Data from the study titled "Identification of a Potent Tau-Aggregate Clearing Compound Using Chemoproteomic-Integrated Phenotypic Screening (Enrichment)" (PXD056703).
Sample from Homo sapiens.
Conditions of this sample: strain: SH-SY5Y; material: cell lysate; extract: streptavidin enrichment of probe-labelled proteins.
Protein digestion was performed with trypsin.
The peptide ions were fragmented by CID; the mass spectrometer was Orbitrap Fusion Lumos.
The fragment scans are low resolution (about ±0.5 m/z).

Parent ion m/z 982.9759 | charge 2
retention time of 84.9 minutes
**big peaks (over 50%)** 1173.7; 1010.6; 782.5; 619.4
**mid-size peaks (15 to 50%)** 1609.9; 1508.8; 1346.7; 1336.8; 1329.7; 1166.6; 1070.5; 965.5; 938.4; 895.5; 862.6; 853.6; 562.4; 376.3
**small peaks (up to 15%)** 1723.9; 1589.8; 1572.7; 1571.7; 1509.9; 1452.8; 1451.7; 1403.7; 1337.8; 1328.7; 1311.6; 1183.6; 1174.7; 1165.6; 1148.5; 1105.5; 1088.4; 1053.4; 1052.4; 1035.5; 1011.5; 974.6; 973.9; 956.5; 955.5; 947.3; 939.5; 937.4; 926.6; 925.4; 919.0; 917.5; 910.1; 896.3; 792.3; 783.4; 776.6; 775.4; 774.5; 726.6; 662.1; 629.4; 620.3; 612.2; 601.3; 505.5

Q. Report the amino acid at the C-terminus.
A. Lysine [K].

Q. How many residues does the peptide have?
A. 15 residues long.

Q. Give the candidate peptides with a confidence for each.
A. IQNTGDYYDLYGGEK[TMT6plex] (confidence 99%)

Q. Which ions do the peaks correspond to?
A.
376.3: y1
505.5: y2
562.4: y3
619.4: y4
782.5: y5
895.5: y6
1010.6: y7
1173.7: y8
1336.8: y9
1451.7: y10
726.6: y10^2
1508.8: y11
1609.9: y12
1723.9: y13
862.6: y13^2
629.4: b6
792.3: b7
955.5: b8
1070.5: b9
1183.6: b10
1346.7: b11
1403.7: b12
1589.8: b14
853.6: y13-H2O^2
917.5: y14-H2O^2
612.2: b6-NH3
774.5: b7-H2O
775.4: b7-NH3
937.4: b8-H2O
938.4: b8-NH3
1052.4: b9-H2O
1053.4: b9-NH3
1165.6: b10-H2O
1166.6: b10-NH3
1328.7: b11-H2O
1329.7: b11-NH3
1571.7: b14-H2O
973.9: precursor-H2O^2
620.3: y4 M+1
776.6: b7-NH3 M+1
783.4: y5 M+1
896.3: y6 M+1
939.5: b8-NH3 M+1
956.5: b8 M+1
1011.5: y7 M+1
1174.7: y8 M+1
1337.8: y9 M+1
1452.8: y10 M+1
1509.9: y11 M+1